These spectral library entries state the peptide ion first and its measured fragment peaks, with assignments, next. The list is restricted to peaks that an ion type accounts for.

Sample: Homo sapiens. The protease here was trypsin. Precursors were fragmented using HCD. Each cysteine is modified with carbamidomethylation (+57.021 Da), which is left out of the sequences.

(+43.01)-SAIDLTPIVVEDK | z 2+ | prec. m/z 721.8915
[102.06, 5] <E immonium>
[129.10, 15] <y1-H2O>
[130.09, 7] <y1-NH3>
[147.11, 12] <y1>
[157.13, 13] <int AI-CO>
[183.15, 9] <int PI-CO>
[184.07, 68] <b2-H2O>
[185.13, 6] <int AI>
[201.12, 4] <int ID-CO>
[202.08, 31] <b2>
[211.14, 11] <int PI>
[215.14, 6] <int LT>
[229.12, 11] <int ID>
[262.14, 11] <y2>
[287.17, 30] <a3>
[300.16, 21] <int AID>
[310.21, 18] <int PIV>
[312.16, 4] <int DLT-H2O>
[312.19, 4] <int LTP>
[315.17, 36] <b3>
[330.17, 11] <int DLT>
[373.17, 10] <y3-H2O>
[391.18, 11] <y3>
[409.28, 8] <int PIVV>
[411.26, 5] <int TPIV>
[430.19, 43] <b4>
[490.25, 32] <y4>
[538.33, 8] <int PIVVE>
[543.28, 7] <b5>
[589.32, 20] <y5>
[644.33, 8] <b6>
[653.35, 8] <int PIVVED>
[702.40, 3] <y6>
[799.46, 100] <y7>
[882.49, 4] <y8-H2O>
[900.50, 62] <y8>
[1013.59, 33] <y9>
[1110.60, 9] <y10-H2O>
[1128.62, 79] <y10>
[1241.70, 7] <y11>
Conf.: 99%